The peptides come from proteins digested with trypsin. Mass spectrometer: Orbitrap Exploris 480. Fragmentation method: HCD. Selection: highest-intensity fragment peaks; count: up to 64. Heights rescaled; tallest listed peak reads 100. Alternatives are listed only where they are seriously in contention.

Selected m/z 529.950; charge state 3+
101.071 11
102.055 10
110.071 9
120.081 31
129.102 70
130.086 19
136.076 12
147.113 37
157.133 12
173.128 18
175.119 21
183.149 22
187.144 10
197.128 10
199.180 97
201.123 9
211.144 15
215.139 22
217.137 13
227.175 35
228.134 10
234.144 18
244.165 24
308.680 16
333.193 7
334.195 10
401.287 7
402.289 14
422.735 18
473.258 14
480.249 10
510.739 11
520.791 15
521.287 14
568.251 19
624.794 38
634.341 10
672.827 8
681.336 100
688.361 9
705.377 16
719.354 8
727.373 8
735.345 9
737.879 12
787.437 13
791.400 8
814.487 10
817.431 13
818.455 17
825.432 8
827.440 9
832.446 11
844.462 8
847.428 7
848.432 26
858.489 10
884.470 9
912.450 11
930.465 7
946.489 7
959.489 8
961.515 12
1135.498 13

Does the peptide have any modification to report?
None.

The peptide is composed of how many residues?
Residues: 14.

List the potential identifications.
LILLDNDSRNEASK
Certainty: confident, 99%
Runners-up: none found

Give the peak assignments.
y12(2+) at 681.336; a2 at 199.180; y1-H2O at 129.102; y11(2+) at 624.794; y1 at 147.113; b2 at 227.175; y1-NH3 at 130.086; y10(2+) at 568.251; y2 at 234.144; b9(2+) at 520.791; y10 at 1135.498; y13(2+) at 737.879; y9(2+) at 510.739; E immonium at 102.055; b8 at 884.470; y7 at 791.400; y12-NH3(2+) at 672.827

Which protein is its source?
Glucosamine-6-phosphate deaminase (DWZ95_07030, A0A3E4KU19, Bacteroides intestinalis), residues 195 to 208; the same sequence is also encoded elsewhere (other genes: 4).

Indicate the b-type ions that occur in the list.
b2, b8 and b9.

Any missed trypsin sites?
1, namely after R9.

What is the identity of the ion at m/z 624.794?
m/z 624.794 is identified as y11(2+), representing the last 11 residues (LDNDSRNEASK), charge 2+.